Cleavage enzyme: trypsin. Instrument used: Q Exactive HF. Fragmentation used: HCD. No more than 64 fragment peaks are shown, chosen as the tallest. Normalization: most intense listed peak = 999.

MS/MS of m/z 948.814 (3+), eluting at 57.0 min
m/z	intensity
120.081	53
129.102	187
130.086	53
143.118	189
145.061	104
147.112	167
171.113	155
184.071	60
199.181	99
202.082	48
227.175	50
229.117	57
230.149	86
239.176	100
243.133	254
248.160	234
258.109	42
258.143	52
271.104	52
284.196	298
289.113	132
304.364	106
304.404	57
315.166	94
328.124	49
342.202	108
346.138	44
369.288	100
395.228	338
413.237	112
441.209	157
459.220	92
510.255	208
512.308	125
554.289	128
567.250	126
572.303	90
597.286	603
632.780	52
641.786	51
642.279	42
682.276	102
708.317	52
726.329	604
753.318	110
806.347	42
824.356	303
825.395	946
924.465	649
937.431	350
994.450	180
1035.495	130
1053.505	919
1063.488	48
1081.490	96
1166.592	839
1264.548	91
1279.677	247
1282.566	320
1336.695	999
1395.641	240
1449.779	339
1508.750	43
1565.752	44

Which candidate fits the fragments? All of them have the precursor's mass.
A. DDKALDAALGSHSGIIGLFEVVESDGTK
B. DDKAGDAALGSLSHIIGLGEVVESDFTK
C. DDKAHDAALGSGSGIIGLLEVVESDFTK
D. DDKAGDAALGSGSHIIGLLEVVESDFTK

C: DDKAHDAALGSGSGIIGLLEVVESDFTK. Per candidate, the matched b and y ions number 2 for A, 9 for B, 24 for C and 18 for D.

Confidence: confident
Marked peaks: 147.112 y1, 248.160 y2, 395.228 y3, 510.255 y4, 597.286 y5, 726.329 y6, 825.395 y7, 924.465 y8, 1053.505 y9, 1166.592 y10, 1279.677 y11, 1336.695 y12, 1449.779 y13, 567.250 b5, 682.276 b6, 753.318 b7, 824.356 b8, 937.431 b9, 994.450 b10, 1081.490 b11, 1282.566 b14, 641.786 b14(2+), 1395.641 b15, 1565.752 b17, 129.102 y1-18, 130.086 y1-17, 230.149 y2-18, 708.317 y6-18, 1035.495 y9-18, 806.347 b8-18, 1264.548 b14-18, 632.780 b14-18(2+), 143.118 internal LG-28, 145.061 internal GS, 171.113 internal LG, 184.071 internal GSG-18, 199.181 internal II-28, 202.082 internal GSG, 227.175 internal II, 229.117 internal EV, 243.133 internal LE, 258.109 internal DAA, 258.143 internal LGS, 284.196 internal GII, 289.113 internal GSGS, 315.166 internal DKA, 342.202 internal LEV, 413.237 internal GLLE, 120.081 F immonium